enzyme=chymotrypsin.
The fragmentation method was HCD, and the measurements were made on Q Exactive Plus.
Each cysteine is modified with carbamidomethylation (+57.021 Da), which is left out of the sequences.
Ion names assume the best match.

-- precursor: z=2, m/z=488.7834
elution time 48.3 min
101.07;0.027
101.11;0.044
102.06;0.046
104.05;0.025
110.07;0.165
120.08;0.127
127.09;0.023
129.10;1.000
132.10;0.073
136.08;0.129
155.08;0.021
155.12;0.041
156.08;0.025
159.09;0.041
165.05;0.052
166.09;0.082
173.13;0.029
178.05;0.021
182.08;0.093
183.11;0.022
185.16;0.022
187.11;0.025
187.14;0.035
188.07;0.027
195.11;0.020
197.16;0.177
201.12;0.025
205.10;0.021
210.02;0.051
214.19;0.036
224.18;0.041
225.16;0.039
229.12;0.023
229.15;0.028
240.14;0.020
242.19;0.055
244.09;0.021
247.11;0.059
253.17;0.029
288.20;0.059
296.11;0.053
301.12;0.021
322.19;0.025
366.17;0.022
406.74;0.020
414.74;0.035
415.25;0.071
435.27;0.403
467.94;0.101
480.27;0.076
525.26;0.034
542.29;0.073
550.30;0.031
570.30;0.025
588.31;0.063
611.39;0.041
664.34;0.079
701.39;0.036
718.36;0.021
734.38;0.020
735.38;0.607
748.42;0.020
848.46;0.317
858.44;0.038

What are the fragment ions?
166.09 is y1; 322.19 is y2; 435.27 is y3; 550.30 is y4; 664.34 is y5; 735.38 is y6; 848.46 is y7; 242.19 is b2; 542.29 is b5; 224.18 is b2-H2O; 225.16 is b2-NH3; 525.26 is b5-NH3; 101.11 is a1; 214.19 is a2; 480.27 is parent-NH3^2; 201.12 is DI-CO internal; 229.12 is DI internal; 301.12 is AND internal; 120.08 is immonium F

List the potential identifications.
KIANDIRF - 99%

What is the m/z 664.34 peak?
m/z 664.34, ion y5, the last 5 residues (NDIRF), charge 1+.